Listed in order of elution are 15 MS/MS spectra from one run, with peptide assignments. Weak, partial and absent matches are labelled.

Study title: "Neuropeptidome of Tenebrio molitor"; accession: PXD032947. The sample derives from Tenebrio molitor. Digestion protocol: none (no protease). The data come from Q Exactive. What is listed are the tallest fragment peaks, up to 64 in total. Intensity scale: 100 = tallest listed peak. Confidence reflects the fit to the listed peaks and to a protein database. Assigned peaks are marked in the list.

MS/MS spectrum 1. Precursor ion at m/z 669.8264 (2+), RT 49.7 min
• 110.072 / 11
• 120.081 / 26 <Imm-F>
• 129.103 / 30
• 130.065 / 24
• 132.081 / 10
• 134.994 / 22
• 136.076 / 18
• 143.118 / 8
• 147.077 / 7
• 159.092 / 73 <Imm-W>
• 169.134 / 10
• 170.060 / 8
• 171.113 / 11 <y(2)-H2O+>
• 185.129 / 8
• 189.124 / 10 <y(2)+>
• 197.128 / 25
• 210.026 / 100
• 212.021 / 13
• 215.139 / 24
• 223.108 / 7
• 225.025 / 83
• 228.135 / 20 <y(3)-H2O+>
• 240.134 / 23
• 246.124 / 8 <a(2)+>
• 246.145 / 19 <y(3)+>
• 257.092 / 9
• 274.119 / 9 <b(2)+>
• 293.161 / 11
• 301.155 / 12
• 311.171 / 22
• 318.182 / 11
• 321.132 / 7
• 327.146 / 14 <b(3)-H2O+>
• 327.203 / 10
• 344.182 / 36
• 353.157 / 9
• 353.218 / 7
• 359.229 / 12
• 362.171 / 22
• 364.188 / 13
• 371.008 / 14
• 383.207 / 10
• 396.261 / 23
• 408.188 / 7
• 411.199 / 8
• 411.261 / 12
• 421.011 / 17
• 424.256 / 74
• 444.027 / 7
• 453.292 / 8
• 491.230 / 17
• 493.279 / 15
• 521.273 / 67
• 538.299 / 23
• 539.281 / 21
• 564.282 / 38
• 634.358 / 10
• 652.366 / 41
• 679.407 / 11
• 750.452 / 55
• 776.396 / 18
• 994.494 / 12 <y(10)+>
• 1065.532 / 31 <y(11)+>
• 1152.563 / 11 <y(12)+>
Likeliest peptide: WSAGSNNTKFGIG, probability 90%
PTMs: none
Monoisotopic mass: 1337.6364 Da
Protein's organism: Tenebrio molitor
Order taken from the database: G4-F10, I12-G13

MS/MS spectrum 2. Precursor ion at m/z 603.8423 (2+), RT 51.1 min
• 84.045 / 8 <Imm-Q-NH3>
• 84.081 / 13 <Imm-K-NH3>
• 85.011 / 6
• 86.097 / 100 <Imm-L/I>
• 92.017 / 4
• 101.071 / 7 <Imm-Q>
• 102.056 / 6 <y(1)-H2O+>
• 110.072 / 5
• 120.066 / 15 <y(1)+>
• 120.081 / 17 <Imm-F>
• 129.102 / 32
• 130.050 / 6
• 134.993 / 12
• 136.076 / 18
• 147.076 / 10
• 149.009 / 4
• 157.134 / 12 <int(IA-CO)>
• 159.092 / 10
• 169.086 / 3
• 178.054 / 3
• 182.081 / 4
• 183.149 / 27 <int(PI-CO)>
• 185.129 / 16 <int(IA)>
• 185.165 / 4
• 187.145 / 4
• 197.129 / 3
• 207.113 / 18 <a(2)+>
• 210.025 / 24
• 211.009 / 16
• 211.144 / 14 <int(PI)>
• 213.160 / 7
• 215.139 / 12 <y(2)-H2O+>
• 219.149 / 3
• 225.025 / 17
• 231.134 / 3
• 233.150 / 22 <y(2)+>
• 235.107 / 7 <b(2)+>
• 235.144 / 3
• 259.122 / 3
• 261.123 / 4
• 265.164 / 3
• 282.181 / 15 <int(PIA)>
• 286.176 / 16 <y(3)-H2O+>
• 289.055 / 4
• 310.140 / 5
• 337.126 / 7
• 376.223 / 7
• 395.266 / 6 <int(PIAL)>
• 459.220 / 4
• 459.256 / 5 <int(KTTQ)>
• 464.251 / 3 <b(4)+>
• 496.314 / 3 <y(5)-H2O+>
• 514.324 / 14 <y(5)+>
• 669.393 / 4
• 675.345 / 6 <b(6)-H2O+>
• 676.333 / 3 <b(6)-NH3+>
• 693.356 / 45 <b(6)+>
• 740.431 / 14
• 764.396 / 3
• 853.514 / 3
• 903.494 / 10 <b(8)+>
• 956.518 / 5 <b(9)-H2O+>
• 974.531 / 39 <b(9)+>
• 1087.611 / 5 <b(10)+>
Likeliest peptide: SFKTTQPIALT, probability 98%
PTMs: none
Monoisotopic mass: 1205.6656 Da
Protein's organism: Tenebrio molitor
Order taken from the database: S1-F2, K3-T4, T5-Q6, P7-I8

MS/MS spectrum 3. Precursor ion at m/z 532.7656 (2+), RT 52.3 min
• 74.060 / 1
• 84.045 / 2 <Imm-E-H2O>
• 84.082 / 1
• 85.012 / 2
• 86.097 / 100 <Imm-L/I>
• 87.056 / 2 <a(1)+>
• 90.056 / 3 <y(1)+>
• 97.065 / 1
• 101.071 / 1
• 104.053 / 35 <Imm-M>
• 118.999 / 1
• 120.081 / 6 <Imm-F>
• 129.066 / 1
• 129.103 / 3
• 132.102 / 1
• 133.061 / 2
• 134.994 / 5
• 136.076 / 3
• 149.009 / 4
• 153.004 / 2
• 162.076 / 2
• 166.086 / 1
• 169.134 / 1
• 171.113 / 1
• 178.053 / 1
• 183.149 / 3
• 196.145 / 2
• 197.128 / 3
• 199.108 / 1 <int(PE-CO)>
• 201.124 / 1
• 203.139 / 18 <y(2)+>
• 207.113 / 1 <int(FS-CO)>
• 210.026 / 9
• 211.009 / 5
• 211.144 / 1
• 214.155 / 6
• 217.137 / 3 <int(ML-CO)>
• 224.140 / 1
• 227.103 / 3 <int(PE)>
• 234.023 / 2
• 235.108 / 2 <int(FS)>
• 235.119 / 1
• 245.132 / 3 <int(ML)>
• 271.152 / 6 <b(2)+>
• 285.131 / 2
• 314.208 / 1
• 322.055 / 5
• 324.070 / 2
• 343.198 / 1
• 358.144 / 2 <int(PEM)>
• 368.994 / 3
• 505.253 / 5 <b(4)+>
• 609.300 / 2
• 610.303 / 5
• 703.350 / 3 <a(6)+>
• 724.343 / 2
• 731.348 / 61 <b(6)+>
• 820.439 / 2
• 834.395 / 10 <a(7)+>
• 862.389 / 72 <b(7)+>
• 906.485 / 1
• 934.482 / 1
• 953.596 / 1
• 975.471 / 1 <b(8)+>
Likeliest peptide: NRFSPEMLA, probability 85% or anything else, probability 15%
PTMs: none
Monoisotopic mass: 1063.5121 Da
Order taken from the database: N1-R2, F3-S4, P5-E6

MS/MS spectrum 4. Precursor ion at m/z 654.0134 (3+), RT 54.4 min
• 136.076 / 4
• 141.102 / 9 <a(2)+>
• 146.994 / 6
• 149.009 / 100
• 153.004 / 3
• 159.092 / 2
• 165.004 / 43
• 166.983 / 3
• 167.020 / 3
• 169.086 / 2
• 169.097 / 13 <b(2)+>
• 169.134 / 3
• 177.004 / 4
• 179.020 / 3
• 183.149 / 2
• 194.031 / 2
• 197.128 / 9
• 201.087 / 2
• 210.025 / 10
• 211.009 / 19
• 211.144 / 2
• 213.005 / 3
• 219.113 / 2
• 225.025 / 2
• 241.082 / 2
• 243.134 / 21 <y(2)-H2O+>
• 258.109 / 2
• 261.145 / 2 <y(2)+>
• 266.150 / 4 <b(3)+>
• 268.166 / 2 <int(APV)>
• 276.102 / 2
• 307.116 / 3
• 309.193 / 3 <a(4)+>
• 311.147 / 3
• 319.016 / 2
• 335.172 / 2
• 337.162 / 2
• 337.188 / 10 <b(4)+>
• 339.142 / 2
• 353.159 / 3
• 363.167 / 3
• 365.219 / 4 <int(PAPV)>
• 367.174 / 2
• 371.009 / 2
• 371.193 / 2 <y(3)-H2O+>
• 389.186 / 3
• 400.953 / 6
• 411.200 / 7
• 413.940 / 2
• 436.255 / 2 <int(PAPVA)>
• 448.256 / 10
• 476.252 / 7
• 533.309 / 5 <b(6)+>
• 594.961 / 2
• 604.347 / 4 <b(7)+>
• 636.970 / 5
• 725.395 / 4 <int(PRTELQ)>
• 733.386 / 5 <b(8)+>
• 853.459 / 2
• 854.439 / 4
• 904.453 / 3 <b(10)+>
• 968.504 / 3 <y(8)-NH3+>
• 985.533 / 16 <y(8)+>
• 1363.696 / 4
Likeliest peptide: PAPAPVAENGAPRTELQEL, probability 99%
PTMs: none
Monoisotopic mass: 1959.0062 Da
Protein's organism: Tenebrio molitor
Order taken from the database: P1-A2, P5-V6, N9-G10, P12-Q17, E18-L19

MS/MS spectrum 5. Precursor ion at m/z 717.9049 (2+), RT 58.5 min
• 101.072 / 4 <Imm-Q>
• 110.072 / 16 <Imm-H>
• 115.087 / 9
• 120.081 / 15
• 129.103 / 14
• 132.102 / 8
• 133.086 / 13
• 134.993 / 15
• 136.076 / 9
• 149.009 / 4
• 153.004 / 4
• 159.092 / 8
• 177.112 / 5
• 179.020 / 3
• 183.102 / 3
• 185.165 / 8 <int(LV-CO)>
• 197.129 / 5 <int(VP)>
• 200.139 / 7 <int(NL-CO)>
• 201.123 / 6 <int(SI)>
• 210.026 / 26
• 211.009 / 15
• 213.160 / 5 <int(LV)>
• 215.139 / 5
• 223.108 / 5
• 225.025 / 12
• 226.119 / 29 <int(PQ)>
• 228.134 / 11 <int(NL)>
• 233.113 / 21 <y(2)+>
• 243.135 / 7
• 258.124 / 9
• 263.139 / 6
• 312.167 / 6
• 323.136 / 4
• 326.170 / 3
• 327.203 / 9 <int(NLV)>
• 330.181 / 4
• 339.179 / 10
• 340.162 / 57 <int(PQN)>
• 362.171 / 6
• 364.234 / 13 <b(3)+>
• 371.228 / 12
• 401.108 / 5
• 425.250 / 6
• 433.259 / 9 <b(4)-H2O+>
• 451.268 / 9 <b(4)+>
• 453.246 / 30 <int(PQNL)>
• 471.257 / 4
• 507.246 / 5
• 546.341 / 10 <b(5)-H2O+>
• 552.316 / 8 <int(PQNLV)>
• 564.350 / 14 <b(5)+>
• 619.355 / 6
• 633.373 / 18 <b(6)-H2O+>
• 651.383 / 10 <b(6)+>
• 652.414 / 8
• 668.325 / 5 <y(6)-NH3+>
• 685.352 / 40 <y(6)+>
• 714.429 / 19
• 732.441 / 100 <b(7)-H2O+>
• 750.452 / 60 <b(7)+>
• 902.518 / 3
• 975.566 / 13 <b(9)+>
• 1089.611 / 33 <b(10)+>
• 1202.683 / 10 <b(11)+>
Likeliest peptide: ILHSISVPQNLVD, probability 99%
PTMs: none
Monoisotopic mass: 1433.7878 Da
Protein's organism: Tenebrio molitor
Order taken from the database: I1-H3, P8-Q9, V12-D13

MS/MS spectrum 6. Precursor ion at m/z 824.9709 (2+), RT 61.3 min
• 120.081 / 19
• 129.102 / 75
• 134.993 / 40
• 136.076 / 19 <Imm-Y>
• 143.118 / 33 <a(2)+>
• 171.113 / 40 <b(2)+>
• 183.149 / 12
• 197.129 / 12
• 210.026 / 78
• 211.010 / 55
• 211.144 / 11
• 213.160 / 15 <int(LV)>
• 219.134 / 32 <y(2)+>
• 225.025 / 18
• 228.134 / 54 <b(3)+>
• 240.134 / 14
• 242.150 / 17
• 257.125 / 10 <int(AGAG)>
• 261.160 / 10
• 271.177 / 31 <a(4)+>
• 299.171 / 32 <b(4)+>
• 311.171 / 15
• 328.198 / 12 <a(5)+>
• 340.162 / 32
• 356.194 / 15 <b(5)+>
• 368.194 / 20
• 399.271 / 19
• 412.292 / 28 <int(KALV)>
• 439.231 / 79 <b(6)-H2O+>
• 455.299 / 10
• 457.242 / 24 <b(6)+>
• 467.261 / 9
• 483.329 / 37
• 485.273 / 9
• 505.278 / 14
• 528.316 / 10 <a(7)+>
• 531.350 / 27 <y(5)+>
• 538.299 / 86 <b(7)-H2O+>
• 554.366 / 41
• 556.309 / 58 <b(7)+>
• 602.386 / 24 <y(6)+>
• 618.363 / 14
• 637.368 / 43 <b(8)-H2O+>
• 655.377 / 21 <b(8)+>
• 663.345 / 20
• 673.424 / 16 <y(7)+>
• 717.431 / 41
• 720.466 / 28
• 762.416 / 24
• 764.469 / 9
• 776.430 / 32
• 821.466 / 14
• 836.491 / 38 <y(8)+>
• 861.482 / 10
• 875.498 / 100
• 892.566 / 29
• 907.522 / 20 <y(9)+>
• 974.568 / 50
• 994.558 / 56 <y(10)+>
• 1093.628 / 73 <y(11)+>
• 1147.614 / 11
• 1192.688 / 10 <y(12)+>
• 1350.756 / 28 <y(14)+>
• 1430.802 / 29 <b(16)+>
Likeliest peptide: VAGAGTVVSAYAAKALVT, probability 99%
PTMs: none
Monoisotopic mass: 1647.9196 Da
Protein's organism: Tenebrio molitor
Order taken from the database: V1-A2, K14-L16, V17-T18

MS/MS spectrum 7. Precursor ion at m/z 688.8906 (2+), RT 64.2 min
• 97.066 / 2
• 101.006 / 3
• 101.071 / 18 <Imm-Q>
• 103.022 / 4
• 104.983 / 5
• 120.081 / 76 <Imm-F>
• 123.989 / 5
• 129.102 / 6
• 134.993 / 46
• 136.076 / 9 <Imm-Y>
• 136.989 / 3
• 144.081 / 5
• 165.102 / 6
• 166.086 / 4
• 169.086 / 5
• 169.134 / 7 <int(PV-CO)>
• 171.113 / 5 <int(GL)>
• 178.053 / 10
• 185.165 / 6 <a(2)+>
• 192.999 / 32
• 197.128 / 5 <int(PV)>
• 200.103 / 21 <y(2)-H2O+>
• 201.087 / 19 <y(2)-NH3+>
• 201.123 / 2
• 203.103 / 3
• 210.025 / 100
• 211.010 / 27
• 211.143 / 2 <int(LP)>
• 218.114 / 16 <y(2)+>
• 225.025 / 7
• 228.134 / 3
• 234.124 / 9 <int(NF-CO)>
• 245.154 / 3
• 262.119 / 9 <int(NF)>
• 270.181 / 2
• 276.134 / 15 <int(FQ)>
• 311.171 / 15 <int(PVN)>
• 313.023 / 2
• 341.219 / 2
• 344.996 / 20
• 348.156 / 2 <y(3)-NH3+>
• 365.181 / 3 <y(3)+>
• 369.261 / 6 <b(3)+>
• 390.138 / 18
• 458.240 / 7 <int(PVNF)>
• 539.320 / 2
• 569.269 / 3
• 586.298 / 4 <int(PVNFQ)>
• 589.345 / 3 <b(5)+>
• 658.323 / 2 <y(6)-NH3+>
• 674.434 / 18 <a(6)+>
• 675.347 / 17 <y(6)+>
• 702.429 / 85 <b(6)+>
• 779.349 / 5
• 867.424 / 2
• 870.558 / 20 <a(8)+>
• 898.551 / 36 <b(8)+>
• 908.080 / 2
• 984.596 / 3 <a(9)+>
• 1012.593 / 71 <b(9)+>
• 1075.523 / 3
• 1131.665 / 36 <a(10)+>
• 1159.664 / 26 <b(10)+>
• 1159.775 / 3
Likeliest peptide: VLRYGLPVNFQA, probability 98%
PTMs: none
Monoisotopic mass: 1375.7612 Da
Protein's organism: Tenebrio molitor
Order taken from the database: V1-R3, Y4-G5, P7-V8, Q11-A12

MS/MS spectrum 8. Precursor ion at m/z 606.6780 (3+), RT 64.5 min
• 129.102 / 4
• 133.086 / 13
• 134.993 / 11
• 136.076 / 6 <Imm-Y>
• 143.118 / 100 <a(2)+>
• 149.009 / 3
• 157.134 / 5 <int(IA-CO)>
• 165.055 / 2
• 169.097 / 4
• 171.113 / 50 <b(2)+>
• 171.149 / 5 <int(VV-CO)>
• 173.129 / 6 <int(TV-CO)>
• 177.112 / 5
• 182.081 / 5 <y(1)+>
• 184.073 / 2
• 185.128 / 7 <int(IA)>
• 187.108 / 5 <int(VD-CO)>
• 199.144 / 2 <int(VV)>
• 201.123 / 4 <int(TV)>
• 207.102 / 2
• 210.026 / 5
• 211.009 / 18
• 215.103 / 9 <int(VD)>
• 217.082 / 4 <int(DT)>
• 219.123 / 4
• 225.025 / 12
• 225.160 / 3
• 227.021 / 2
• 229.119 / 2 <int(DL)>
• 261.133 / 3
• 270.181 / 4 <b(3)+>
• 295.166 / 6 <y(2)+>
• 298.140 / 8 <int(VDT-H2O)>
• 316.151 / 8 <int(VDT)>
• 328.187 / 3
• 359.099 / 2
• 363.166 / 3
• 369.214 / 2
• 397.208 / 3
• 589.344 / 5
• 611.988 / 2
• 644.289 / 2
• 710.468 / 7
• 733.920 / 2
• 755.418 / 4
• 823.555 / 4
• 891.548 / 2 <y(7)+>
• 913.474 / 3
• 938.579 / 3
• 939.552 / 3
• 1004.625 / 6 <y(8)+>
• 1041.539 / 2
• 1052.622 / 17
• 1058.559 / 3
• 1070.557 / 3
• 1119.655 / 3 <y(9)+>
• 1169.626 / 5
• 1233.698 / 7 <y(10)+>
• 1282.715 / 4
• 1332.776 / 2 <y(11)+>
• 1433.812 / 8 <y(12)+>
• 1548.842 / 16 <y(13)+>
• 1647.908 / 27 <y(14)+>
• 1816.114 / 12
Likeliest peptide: AVVDTVNDLRQKIALY, probability 99%
PTMs: none
Monoisotopic mass: 1817.0047 Da
Protein's organism: Tenebrio molitor
Order taken from the database: A1-V2, R10-A14

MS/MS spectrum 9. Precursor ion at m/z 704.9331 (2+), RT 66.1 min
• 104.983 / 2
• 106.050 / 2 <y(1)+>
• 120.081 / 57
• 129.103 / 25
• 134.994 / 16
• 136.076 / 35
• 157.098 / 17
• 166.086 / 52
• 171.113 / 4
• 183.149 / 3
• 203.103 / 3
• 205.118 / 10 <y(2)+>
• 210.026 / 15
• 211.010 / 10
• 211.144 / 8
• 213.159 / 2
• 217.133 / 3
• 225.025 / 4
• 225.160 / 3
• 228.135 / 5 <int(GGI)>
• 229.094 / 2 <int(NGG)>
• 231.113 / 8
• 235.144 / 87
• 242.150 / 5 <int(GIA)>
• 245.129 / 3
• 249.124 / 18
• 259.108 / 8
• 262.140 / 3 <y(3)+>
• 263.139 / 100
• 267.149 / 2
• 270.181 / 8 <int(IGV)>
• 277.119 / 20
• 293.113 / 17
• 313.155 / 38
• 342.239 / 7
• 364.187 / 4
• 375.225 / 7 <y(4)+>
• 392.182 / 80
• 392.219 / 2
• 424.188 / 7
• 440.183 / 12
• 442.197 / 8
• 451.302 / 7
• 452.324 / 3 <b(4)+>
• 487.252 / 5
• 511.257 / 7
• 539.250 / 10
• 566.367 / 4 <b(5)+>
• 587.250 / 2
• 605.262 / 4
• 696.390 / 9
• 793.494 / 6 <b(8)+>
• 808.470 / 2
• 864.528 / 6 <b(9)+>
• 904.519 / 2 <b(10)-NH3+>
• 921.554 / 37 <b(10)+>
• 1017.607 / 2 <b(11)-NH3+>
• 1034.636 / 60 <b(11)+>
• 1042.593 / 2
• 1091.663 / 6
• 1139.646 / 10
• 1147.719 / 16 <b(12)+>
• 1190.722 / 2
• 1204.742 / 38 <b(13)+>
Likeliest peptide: PKIINGGIAGIIGVS, probability 99%
PTMs: none
Monoisotopic mass: 1407.8449 Da
Protein's organism: Tenebrio molitor
Order taken from the database: P1-I4, G6-I8

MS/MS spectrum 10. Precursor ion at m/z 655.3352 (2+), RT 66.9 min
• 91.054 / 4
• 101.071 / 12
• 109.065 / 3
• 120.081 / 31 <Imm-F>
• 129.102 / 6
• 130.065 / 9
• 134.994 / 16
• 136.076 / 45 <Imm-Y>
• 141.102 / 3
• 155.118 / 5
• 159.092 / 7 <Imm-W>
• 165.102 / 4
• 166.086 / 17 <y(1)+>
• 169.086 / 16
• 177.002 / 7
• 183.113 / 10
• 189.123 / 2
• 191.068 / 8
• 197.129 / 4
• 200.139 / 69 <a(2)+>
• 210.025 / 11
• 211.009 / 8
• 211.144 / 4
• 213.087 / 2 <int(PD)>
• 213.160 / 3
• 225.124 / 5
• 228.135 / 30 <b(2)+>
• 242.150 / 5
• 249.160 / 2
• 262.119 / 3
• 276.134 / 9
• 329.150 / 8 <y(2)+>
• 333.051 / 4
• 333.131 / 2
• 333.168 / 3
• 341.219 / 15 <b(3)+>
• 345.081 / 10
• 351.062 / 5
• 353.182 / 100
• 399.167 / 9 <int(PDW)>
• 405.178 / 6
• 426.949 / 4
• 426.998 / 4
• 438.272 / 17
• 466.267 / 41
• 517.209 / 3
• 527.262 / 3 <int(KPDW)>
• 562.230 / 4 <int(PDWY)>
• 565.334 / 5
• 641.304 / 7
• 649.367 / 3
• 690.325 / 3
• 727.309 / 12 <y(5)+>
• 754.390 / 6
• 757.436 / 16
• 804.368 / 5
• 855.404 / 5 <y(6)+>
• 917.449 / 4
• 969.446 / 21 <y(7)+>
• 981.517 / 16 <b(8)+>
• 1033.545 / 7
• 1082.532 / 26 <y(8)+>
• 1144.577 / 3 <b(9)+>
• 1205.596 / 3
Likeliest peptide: NLINKPDWYF, probability 95%
PTMs: none
Monoisotopic mass: 1308.6503 Da
Protein's organism: Tenebrio molitor
Order taken from the database: N1-L2, P6-W8

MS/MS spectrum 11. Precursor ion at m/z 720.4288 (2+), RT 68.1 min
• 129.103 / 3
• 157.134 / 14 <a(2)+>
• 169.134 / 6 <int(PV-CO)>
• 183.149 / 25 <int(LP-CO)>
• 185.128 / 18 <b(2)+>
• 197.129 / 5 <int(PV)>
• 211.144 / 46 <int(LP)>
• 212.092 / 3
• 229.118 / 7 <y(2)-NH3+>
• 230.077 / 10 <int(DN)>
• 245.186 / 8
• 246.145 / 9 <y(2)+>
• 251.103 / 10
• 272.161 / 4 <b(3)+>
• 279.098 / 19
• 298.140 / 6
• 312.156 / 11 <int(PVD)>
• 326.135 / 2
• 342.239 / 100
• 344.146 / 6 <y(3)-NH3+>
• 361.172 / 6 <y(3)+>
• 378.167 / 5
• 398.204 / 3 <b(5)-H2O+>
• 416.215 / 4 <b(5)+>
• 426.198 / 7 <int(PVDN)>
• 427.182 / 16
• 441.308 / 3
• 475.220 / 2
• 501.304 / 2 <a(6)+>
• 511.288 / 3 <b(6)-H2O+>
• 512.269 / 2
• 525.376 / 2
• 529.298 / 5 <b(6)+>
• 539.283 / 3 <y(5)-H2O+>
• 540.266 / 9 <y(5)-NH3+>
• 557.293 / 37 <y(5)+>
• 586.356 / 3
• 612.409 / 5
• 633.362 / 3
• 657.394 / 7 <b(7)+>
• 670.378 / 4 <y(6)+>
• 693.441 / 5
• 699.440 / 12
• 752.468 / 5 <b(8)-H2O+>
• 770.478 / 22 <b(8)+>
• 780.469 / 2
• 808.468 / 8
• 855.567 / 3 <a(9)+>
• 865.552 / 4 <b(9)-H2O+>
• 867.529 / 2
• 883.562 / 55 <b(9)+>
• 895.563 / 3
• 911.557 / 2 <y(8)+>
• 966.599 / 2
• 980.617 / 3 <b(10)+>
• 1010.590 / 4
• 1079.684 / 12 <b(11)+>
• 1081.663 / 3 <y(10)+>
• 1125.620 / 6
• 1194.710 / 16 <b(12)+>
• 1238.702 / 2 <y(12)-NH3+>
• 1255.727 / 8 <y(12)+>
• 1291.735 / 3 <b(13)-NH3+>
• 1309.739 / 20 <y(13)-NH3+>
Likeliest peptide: IASSGLKILPVDNL, probability 99%
PTMs: none
Monoisotopic mass: 1438.8395 Da
Protein's organism: Tenebrio molitor
Order taken from the database: I1-A2, N13-L14

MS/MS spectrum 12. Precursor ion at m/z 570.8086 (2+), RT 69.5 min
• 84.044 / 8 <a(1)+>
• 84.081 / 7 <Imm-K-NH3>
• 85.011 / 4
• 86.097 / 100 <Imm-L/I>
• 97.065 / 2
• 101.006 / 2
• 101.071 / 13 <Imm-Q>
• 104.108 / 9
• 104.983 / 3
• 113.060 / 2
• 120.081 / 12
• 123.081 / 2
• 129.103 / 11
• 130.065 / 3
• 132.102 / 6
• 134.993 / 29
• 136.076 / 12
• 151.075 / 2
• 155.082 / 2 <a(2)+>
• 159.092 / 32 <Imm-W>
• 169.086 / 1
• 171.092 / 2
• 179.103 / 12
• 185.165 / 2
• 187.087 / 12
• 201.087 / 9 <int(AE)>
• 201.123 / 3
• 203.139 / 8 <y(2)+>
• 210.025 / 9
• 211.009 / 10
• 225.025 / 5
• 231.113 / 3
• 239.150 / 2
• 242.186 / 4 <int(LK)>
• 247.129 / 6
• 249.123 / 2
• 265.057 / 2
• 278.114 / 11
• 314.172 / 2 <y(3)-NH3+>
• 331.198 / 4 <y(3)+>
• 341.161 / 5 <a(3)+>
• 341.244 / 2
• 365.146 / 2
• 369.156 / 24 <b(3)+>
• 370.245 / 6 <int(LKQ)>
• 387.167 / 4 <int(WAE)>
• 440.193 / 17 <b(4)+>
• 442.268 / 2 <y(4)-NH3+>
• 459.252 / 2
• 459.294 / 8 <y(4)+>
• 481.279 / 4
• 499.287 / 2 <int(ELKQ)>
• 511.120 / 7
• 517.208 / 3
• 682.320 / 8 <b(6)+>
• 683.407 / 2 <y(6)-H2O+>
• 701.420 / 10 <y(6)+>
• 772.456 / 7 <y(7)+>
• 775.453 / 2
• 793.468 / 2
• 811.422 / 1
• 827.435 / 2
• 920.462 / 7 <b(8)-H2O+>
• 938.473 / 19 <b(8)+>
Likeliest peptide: (pyro)-QAWAELKQLA, probability 95%
PTMs: cyclisation to pyroglutamate on the N-terminus
Monoisotopic mass: 1139.5975 Da
Protein's organism: Tenebrio molitor
Order taken from the database: Q1-W3, E5-L6, L9-A10

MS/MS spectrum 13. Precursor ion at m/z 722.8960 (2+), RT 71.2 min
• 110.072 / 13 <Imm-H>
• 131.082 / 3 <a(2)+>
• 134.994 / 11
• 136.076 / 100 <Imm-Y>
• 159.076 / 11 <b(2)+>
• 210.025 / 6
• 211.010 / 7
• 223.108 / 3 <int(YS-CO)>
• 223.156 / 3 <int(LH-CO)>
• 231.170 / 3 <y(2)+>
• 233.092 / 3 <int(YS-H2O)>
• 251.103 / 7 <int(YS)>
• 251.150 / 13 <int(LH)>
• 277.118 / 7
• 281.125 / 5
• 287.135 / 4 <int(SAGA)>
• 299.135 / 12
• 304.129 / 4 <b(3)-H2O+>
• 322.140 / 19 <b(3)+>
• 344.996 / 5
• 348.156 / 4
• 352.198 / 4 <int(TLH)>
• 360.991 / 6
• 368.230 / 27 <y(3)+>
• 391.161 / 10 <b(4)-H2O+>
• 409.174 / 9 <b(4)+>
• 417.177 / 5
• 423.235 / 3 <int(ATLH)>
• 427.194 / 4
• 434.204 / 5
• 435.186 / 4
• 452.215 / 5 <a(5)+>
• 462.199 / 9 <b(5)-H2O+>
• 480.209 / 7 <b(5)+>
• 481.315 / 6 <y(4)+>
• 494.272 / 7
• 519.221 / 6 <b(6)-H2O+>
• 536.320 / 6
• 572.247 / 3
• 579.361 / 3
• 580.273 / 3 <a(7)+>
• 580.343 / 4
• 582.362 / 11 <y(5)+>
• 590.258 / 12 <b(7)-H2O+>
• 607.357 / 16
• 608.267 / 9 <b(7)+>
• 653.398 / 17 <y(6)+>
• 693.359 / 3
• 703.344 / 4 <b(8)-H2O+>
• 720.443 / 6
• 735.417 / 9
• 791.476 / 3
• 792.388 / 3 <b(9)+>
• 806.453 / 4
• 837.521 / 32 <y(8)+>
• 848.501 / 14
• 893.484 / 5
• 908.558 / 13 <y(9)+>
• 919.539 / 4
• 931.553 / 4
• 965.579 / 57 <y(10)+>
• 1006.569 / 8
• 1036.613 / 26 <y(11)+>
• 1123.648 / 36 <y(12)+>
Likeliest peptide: TGYSAGAIAATLHLV, probability 99%
PTMs: none
Monoisotopic mass: 1443.7722 Da
Order taken from the database: T1-G2, I8-A9, L14-V15

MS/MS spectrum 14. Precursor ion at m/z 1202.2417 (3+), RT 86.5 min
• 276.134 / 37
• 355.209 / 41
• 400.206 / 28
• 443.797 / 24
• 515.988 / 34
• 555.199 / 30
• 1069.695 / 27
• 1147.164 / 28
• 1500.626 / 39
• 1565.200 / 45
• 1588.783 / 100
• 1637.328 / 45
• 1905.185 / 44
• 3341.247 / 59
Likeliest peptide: none found

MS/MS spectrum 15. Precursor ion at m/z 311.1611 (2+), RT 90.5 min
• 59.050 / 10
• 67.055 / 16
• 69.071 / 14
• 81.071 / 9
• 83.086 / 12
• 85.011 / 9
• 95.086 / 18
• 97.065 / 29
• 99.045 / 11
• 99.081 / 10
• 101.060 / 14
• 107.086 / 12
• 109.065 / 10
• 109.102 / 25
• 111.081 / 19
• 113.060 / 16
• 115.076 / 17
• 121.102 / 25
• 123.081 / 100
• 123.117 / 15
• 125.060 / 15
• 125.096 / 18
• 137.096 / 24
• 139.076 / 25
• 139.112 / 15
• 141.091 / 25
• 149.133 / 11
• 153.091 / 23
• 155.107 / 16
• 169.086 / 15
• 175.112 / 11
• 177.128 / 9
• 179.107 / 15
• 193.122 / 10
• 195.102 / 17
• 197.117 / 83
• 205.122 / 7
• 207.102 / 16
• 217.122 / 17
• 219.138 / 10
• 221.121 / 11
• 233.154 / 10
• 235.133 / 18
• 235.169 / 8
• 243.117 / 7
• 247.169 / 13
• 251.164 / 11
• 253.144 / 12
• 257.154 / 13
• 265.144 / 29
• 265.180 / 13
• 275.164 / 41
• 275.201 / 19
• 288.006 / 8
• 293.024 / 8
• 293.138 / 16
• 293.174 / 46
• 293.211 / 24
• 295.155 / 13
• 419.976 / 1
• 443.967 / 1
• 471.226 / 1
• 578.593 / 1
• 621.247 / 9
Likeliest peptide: no confident match